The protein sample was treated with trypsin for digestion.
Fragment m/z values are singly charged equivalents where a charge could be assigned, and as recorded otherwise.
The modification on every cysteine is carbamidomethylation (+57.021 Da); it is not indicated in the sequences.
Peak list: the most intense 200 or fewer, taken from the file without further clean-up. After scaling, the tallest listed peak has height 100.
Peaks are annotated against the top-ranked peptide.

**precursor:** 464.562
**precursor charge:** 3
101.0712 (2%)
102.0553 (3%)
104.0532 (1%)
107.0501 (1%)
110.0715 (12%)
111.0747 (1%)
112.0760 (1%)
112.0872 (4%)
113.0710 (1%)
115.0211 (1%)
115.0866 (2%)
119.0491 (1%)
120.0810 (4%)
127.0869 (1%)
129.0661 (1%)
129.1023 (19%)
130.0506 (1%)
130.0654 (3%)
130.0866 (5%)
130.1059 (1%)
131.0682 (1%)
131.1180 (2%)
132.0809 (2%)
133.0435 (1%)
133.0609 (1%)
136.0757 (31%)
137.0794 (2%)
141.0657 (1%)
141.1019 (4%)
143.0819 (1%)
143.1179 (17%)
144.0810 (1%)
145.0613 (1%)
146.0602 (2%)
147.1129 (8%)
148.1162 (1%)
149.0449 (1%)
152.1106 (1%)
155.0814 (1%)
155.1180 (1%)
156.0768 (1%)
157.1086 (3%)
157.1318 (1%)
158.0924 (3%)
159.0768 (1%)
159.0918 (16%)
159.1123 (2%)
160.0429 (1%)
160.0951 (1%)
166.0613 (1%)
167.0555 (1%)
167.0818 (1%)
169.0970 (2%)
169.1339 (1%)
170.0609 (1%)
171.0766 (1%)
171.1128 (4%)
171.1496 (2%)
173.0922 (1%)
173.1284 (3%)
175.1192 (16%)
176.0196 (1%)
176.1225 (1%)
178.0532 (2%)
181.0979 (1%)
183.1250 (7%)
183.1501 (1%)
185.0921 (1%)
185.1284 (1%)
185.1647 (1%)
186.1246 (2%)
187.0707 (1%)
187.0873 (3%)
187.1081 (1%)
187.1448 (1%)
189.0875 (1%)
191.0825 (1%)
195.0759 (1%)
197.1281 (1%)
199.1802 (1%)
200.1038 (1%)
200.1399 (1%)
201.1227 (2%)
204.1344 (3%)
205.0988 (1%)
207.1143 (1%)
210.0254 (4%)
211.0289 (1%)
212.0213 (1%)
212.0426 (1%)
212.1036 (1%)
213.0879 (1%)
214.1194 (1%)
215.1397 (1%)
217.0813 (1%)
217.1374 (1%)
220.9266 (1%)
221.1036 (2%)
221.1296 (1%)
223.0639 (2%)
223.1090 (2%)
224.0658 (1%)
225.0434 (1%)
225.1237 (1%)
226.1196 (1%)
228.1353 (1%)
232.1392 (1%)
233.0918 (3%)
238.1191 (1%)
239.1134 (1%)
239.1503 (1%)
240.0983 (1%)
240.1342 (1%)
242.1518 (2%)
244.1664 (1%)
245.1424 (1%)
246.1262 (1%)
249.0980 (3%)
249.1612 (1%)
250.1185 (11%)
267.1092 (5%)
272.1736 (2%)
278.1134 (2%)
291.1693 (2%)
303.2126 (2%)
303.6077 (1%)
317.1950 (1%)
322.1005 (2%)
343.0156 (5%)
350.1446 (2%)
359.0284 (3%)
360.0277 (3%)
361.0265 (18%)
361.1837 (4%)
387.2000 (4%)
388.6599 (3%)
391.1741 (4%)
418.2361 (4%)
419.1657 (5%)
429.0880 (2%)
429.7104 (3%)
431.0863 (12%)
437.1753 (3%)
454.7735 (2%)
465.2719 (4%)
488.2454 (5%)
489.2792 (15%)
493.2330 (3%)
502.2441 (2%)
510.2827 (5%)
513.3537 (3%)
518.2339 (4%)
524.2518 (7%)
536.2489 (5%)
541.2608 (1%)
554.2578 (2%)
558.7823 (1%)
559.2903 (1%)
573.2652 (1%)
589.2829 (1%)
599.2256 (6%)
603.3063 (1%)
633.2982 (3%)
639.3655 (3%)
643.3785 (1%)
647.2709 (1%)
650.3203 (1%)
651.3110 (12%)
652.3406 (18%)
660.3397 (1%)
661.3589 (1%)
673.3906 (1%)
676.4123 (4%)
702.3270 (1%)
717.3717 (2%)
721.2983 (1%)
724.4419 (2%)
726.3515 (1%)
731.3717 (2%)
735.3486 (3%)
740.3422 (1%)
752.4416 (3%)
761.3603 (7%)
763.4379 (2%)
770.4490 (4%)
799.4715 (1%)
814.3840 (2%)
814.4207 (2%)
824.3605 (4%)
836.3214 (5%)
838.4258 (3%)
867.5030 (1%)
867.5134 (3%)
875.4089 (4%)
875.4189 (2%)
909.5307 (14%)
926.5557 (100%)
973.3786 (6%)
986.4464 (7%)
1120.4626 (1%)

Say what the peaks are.
immonium Y 136.0757 | y(1)-18 129.1023 | y(5) 652.3406 | immonium W 159.0918 | y(4) 489.2792 | immonium H 110.0715 | y(1) 147.1129 | b(5)-18 536.2489 | y(1)-17 130.0866 | b(2) 267.1092 | immonium R-17 112.0872 | y(3) 418.2361 | y(6) 838.4258 | b(4)-18 437.1753 | a(1) 102.0553 | b(2)-18 249.0980 | y(2) 303.2126 | b(5) 554.2578 | immonium Y 13C 137.0794 | b(3)-18 350.1446 | immonium W 13C 160.0951 | b(6) 740.3422 | a(2) 239.1134 | y(2)^2 152.1106 | y(1) 13C 148.1162 | immonium H 13C 111.0747 | y(4)^2 245.1424

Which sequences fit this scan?
EHTSVWYADRK (99%)

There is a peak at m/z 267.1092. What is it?
Ion: b(2). m/z: 267.1092. Corresponds to the first 2 residues (EH), charge 1+.

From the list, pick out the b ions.
b2, b5 and b6.